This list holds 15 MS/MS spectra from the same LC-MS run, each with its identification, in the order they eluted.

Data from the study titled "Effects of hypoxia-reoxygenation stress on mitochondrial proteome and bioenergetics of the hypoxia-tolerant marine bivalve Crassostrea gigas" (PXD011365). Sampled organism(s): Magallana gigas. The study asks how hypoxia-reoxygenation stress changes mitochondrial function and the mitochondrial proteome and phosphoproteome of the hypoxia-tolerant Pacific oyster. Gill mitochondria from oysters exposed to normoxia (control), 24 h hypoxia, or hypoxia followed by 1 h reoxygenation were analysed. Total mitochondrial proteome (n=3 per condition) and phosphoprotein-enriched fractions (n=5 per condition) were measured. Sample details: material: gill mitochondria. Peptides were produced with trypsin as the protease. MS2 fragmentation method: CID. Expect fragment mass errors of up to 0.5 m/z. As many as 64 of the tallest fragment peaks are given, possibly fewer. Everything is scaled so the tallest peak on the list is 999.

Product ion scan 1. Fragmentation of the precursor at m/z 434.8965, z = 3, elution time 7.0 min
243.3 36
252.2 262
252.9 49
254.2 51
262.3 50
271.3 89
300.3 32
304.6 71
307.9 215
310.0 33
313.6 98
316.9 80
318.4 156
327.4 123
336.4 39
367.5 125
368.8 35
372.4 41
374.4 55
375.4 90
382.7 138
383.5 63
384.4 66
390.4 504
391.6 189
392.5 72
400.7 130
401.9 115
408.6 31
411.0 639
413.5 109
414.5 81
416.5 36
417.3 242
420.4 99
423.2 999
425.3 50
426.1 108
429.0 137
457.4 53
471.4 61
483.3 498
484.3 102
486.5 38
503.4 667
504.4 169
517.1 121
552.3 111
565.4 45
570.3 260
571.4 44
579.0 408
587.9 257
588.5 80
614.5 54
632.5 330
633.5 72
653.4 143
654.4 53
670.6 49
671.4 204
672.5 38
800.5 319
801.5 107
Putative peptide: NRPDSTELSRK
ID confidence: confident
Competing matches: none in contention
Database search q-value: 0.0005; Order not fixed by the main ion series: N1-R2, P3-D4, S9-R10
Fragment assignments: 243.3 -> a2, 252.2 -> y4++, 254.2 -> b2-NH3, 271.3 -> b2, 307.9 -> y5-H2O++, 316.9 -> y5++, 327.4 -> b6-H2O++, 336.4 -> b6++, 367.5 -> y6++, 390.4 -> y3, 401.9 -> y7-H2O++, 411.0 -> y7++, 429.0 -> precursor-H2O+++, 457.4 -> b8++, 483.3 -> b4, 484.3 -> b4 M+1, 503.4 -> y4, 504.4 -> y4 M+1, 517.1 -> y9++, 552.3 -> b5-H2O, 570.3 -> b5, 571.4 -> b5 M+1, 579.0 -> b10++, 614.5 -> y5-H2O, 632.5 -> y5, 633.5 -> y5 M+1, 653.4 -> b6-H2O, 671.4 -> b6, 672.5 -> b6 M+1, 800.5 -> b7, 801.5 -> b7 M+1

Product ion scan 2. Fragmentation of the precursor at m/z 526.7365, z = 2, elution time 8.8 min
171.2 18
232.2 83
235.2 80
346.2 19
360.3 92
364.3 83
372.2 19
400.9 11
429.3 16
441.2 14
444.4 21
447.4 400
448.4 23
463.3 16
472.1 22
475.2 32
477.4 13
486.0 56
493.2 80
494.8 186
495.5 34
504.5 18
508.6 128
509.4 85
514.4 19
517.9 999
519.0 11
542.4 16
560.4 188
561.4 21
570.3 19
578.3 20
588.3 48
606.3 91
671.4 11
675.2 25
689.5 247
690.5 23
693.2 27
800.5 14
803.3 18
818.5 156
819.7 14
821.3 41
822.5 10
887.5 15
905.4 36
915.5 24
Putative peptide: M(+15.99)SEELSQGR
ID confidence: confident
Competing matches: none in contention
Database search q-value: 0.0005; Order not fixed by the main ion series: G8-R9
Fragment assignments: 232.2 -> y2, 235.2 -> b2, 360.3 -> y3, 364.3 -> b3, 444.4 -> y8-H2O++, 447.4 -> y4, 448.4 -> y4 M+1, 475.2 -> b4-H2O, 493.2 -> b4, 517.9 -> precursor-H2O++, 560.4 -> y5, 561.4 -> y5 M+1, 588.3 -> b5-H2O, 606.3 -> b5, 675.2 -> b6-H2O, 689.5 -> y6, 690.5 -> y6 M+1, 693.2 -> b6, 818.5 -> y7, 819.7 -> y7 M+1, 821.3 -> b7, 822.5 -> b7 M+1, 905.4 -> y8

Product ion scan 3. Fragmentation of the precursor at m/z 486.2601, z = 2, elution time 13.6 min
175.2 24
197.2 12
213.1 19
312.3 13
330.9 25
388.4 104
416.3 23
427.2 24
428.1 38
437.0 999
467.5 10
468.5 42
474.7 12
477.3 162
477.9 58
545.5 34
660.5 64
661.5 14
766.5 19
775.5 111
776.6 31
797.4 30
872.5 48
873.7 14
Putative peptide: VPDDELKR
ID confidence: confident
Competing matches: none in contention
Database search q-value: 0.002; Order not fixed by the main ion series: L6-K7
Fragment assignments: 175.2 -> y1, 197.2 -> b2, 330.9 -> y5++, 388.4 -> y6++, 416.3 -> y3, 427.2 -> b4, 437.0 -> y7++, 477.3 -> precursor-H2O++, 545.5 -> y4, 660.5 -> y5, 661.5 -> y5 M+1, 775.5 -> y6, 776.6 -> y6 M+1, 797.4 -> b7, 872.5 -> y7, 873.7 -> y7 M+1

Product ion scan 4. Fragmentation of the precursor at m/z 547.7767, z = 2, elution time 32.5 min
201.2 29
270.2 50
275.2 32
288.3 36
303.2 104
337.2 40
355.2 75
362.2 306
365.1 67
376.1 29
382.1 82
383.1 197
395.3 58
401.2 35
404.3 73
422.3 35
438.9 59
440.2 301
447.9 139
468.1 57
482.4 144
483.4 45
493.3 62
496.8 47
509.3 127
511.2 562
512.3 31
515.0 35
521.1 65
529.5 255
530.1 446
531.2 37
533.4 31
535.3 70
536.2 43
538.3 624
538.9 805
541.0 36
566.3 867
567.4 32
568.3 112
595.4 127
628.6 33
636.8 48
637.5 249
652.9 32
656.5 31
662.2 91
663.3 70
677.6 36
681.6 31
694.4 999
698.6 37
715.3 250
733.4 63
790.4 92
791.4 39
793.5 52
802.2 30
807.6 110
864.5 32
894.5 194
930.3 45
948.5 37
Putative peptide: EASLGAGFSQK
ID confidence: confident
Competing matches: none in contention
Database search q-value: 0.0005; Order not fixed by the main ion series: E1-A2, Q10-K11
Fragment assignments: 201.2 -> b2, 270.2 -> b3-H2O, 275.2 -> y2, 288.3 -> b3, 362.2 -> y3, 383.1 -> b4-H2O, 401.2 -> b4, 404.3 -> y8++, 440.2 -> b5-H2O, 447.9 -> y9++, 509.3 -> y4, 538.9 -> precursor-H2O++, 566.3 -> y5, 567.4 -> y5 M+1, 568.3 -> b7-H2O, 637.5 -> y6, 694.4 -> y7, 715.3 -> b8-H2O, 733.4 -> b8, 790.4 -> y8-NH3, 791.4 -> y8-NH3 M+1, 807.6 -> y8, 894.5 -> y9

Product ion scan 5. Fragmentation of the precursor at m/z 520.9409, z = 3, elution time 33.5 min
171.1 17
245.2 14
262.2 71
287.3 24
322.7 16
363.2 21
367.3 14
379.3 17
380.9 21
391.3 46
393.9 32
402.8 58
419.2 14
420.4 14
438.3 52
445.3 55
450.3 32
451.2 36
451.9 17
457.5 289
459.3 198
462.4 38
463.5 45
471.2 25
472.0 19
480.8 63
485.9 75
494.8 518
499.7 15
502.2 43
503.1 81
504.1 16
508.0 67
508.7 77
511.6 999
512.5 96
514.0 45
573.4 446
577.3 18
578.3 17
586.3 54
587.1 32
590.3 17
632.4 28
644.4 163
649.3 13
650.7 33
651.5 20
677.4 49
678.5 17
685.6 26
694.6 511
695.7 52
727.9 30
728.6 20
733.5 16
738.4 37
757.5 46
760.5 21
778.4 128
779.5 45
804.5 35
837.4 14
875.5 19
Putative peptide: M(+15.99)QKEVTALAPPTMK
ID confidence: probable
Competing matches: none in contention
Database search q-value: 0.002; Order not fixed by the main ion series: M1-V5, T6-A7, P10-K14
Fragment assignments: 402.8 -> b7++, 459.3 -> b8++ or y4-NH3, 494.8 -> b9++, 573.4 -> y5, 632.4 -> b5, 644.4 -> y6, 757.5 -> y7, 804.5 -> b7

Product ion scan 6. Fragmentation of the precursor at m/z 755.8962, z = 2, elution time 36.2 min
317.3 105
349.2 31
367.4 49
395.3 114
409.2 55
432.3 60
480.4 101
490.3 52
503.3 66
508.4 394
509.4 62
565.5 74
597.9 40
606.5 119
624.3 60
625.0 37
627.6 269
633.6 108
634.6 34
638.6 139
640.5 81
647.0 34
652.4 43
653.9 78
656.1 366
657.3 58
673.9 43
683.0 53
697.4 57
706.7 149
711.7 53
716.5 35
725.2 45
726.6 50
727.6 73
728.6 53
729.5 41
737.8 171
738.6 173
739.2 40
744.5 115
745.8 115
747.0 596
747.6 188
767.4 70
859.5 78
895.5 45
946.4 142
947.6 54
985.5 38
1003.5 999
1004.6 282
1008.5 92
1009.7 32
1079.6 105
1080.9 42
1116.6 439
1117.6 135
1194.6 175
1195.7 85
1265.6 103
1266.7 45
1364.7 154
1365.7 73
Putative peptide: VTGHLGSDQLADAVK
ID confidence: confident
Competing matches: none in contention
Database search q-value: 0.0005; Order not fixed by the main ion series: none
Fragment assignments: 317.3 -> y3, 395.3 -> b4, 432.3 -> y4, 480.4 -> a5, 490.3 -> b5-H2O, 503.3 -> y5, 508.4 -> b5, 509.4 -> b5 M+1, 627.6 -> y12++, 633.6 -> b13++, 652.4 -> b7, 656.1 -> y13++, 706.7 -> y14++, 744.5 -> y7, 747.0 -> precursor-H2O++, 767.4 -> b8, 859.5 -> y8, 895.5 -> b9, 946.4 -> y9, 947.6 -> y9 M+1, 985.5 -> y10-H2O, 1003.5 -> y10, 1004.6 -> y10 M+1, 1008.5 -> b10, 1009.7 -> b10 M+1, 1079.6 -> b11, 1116.6 -> y11, 1117.6 -> y11 M+1, 1194.6 -> b12, 1195.7 -> b12 M+1, 1265.6 -> b13, 1266.7 -> b13 M+1, 1364.7 -> b14, 1365.7 -> b14 M+1

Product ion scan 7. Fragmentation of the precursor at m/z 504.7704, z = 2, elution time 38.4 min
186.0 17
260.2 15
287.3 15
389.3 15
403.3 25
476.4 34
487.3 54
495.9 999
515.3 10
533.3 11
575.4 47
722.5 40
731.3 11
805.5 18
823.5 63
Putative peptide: ANTFVSELK
ID confidence: confident
Competing matches: none in contention
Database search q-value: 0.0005; Order not fixed by the main ion series: A1-N2, L8-K9
Fragment assignments: 260.2 -> y2, 389.3 -> y3, 403.3 -> y7-H2O++, 476.4 -> y4, 495.9 -> precursor-H2O++, 533.3 -> b5, 575.4 -> y5, 722.5 -> y6, 805.5 -> y7-H2O, 823.5 -> y7

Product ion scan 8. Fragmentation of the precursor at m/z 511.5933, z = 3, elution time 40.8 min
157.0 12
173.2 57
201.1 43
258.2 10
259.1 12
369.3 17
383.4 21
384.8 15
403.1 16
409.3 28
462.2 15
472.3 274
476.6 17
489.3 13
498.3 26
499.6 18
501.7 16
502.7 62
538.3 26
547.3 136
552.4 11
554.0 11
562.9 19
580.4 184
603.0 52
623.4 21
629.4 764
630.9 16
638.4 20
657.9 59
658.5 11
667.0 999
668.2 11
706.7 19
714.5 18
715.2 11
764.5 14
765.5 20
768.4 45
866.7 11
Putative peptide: SLGATHVVTEEFSR
ID confidence: confident
Competing matches: none in contention
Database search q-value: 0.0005; Order not fixed by the main ion series: S1-L2, G3-A4, T5-V8, T9-E10, F12-R14
Fragment assignments: 173.2 -> a2, 201.1 -> b2, 383.4 -> b8++, 409.3 -> y3, 498.3 -> b10++, 538.3 -> y4, 603.0 -> y10++, 629.4 -> y11-H2O++, 657.9 -> y12-H2O++, 667.0 -> y12++, 765.5 -> b8, 768.4 -> y6

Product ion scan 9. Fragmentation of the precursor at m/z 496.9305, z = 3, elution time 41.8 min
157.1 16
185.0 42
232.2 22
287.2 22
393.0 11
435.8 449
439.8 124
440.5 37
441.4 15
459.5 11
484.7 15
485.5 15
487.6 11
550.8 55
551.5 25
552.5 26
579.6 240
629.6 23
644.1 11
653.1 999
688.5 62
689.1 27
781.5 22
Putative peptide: LAFGDNSPVIKDGR
ID confidence: confident
Competing matches: none in contention
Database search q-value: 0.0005; Order not fixed by the main ion series: D5-D12, G13-R14
Fragment assignments: 185.0 -> b2, 232.2 -> y2, 435.8 -> y12+++, 550.8 -> y10++, 579.6 -> y11++, 629.6 -> b12++, 653.1 -> y12++, 688.5 -> y13++

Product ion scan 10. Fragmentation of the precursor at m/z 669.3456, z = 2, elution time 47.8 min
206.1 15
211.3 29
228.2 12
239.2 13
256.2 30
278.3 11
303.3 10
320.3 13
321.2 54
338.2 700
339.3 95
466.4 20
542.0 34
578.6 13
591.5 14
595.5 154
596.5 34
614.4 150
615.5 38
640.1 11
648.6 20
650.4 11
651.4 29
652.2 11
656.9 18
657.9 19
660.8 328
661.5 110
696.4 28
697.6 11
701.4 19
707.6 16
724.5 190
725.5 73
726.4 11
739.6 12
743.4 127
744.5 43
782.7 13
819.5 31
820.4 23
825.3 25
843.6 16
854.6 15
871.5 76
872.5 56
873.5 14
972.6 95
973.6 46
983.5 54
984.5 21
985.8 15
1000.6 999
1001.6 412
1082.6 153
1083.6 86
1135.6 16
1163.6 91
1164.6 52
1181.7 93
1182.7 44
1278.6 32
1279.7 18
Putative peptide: RVPLEEFEYR
ID confidence: confident
Competing matches: none in contention
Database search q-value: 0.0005; Order not fixed by the main ion series: P3-L4
Fragment assignments: 256.2 -> b2, 321.2 -> y2-NH3, 338.2 -> y2, 466.4 -> b4, 542.0 -> y8++, 595.5 -> b5, 596.5 -> b5 M+1, 614.4 -> y4, 615.5 -> y4 M+1, 660.8 -> precursor-H2O++, 696.4 -> a6, 724.5 -> b6, 743.4 -> y5, 744.5 -> y5 M+1, 871.5 -> b7, 972.6 -> a8, 983.5 -> b8-NH3, 984.5 -> b8-NH3 M+1, 1000.6 -> b8, 1001.6 -> b8 M+1, 1082.6 -> y8, 1083.6 -> y8 M+1, 1163.6 -> b9, 1181.7 -> y9, 1182.7 -> y9 M+1

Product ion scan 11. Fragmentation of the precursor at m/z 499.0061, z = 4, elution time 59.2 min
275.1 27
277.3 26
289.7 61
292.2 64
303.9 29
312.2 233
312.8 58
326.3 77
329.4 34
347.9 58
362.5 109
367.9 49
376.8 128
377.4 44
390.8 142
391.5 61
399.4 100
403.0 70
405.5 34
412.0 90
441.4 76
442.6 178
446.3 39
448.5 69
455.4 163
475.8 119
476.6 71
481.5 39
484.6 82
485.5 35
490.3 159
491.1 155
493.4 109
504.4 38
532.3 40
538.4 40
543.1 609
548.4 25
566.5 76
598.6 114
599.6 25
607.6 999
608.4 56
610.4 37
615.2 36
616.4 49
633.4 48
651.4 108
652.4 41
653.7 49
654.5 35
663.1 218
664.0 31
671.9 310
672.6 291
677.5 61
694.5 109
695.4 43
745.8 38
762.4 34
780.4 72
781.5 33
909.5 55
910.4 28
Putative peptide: FKDIFEEVYQQGYKAK
ID confidence: confident
Competing matches: none in contention
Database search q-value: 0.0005; Order not fixed by the main ion series: F1-I4, Q11-K16
Fragment assignments: 362.5 -> y9+++, 390.8 -> b6++, 412.0 -> y7++, 455.4 -> b7++, 493.4 -> y8++, 504.4 -> b4, 543.1 -> y9++, 548.4 -> y5-H2O, 598.6 -> y10-H2O++, 607.6 -> y10++, 633.4 -> b5-H2O, 651.4 -> b5, 652.4 -> b5 M+1, 663.1 -> y11-H2O++, 671.9 -> y11++, 694.5 -> y6, 695.4 -> y6 M+1, 762.4 -> b6-H2O, 780.4 -> b6, 781.5 -> b6 M+1, 909.5 -> b7, 910.4 -> b7 M+1

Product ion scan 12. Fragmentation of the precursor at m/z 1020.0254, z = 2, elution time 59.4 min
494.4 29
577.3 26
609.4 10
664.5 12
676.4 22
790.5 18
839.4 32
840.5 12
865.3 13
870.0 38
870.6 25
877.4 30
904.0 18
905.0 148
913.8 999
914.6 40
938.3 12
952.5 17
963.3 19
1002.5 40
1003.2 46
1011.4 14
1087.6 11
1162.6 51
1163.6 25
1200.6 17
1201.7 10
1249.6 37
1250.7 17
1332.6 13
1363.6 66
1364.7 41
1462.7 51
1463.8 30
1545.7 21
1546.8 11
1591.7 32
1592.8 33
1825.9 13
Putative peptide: NVPHEVNSPILTEDFLSK
ID confidence: confident
Competing matches: none in contention
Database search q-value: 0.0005; Order not fixed by the main ion series: N1-V2, P3-H4, P9-I10, T12-D14, F15-K18
Fragment assignments: 494.4 -> y4, 577.3 -> b5, 676.4 -> b6, 839.4 -> y7, 840.5 -> y7 M+1, 877.4 -> b8, 905.0 -> y16-H2O++ or y16-NH3++, 913.8 -> y16++, 952.5 -> y8, 1087.6 -> b10, 1162.6 -> y10, 1163.6 -> y10 M+1, 1200.6 -> b11, 1201.7 -> b11 M+1, 1249.6 -> y11, 1250.7 -> y11 M+1, 1363.6 -> y12, 1364.7 -> y12 M+1, 1462.7 -> y13, 1463.8 -> y13 M+1, 1545.7 -> b14, 1546.8 -> b14 M+1, 1591.7 -> y14, 1592.8 -> y14 M+1

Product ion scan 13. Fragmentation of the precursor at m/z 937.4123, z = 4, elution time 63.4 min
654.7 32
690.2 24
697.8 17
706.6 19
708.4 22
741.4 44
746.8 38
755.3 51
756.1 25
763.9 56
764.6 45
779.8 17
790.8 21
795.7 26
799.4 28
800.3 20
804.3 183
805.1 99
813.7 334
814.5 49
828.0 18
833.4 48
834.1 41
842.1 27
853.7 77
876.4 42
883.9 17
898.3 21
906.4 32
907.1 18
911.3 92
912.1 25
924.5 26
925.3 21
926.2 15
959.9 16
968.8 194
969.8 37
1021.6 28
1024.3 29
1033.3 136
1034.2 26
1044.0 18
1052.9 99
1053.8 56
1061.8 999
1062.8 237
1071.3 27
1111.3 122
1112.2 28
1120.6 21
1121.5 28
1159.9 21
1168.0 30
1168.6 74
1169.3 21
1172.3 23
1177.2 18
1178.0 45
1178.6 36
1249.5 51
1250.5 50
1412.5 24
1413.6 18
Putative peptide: SEGDFDHWFGAYNVGEDDVNNASPEEAEAYRKK
ID confidence: confident
Competing matches: none in contention
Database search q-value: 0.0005; Order not fixed by the main ion series: S1-F9, A11-Y12, V19-K33
Fragment assignments: 804.3 -> y14++ or b14-H2O++, 813.7 -> b14++, 906.4 -> b16++, 911.3 -> y16++, 968.8 -> y17++, 1021.6 -> b18++, 1033.3 -> y18++, 1052.9 -> y19-H2O++ or y19-NH3++, 1061.8 -> y19++, 1111.3 -> y20++, 1121.5 -> b9, 1178.6 -> b10, 1412.5 -> b12, 1413.6 -> b12 M+1

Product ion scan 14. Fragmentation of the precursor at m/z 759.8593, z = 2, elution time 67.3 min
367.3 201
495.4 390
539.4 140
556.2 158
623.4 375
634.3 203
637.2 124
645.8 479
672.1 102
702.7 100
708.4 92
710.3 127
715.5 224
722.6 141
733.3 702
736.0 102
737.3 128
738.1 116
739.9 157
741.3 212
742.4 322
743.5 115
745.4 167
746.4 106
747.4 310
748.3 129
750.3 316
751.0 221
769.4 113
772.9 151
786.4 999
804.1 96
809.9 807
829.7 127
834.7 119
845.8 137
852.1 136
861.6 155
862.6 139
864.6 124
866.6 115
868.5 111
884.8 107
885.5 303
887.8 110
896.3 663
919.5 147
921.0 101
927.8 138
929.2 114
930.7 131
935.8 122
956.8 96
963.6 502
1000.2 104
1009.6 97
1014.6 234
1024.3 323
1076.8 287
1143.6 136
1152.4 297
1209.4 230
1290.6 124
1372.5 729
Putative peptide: DIFEEVYQQGYK
ID confidence: confident
Competing matches: none in contention
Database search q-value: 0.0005; Order not fixed by the main ion series: none
Fragment assignments: 367.3 -> y3, 495.4 -> y4, 623.4 -> y5, 634.3 -> b5, 645.8 -> y10++, 702.7 -> y11++, 715.5 -> b6-H2O, 733.3 -> b6, 769.4 -> y6-NH3, 786.4 -> y6, 868.5 -> y7-NH3 or a7, 885.5 -> y7, 896.3 -> b7, 1014.6 -> y8, 1024.3 -> b8, 1143.6 -> y9, 1152.4 -> b9, 1209.4 -> b10, 1290.6 -> y10, 1372.5 -> b11

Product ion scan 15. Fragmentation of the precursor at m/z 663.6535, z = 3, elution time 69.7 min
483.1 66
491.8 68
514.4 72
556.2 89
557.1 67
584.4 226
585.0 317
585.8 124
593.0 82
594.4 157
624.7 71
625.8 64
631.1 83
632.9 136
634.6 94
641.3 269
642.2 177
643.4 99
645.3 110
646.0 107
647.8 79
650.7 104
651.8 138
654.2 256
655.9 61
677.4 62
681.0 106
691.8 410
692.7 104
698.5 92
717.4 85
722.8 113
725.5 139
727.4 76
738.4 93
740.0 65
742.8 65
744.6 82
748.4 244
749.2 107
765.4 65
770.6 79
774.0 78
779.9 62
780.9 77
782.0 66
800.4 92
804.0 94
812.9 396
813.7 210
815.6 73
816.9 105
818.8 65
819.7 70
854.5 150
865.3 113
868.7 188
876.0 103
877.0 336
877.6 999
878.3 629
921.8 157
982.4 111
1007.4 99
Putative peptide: LGLTEYQAMQEMYNGIK
ID confidence: probable
Competing matches: none in contention
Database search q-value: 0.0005; Order not fixed by the main ion series: L1-E5, A8-M9, N14-G15, I16-K17
Fragment assignments: 491.8 -> y8++, 514.4 -> b5, 593.0 -> y10++, 594.4 -> y5, 632.9 -> b11++, 677.4 -> b6, 698.5 -> b12++, 725.5 -> y6, 738.4 -> y12++, 779.9 -> b13++, 854.5 -> y7, 865.3 -> b15++, 982.4 -> y8, 1007.4 -> b9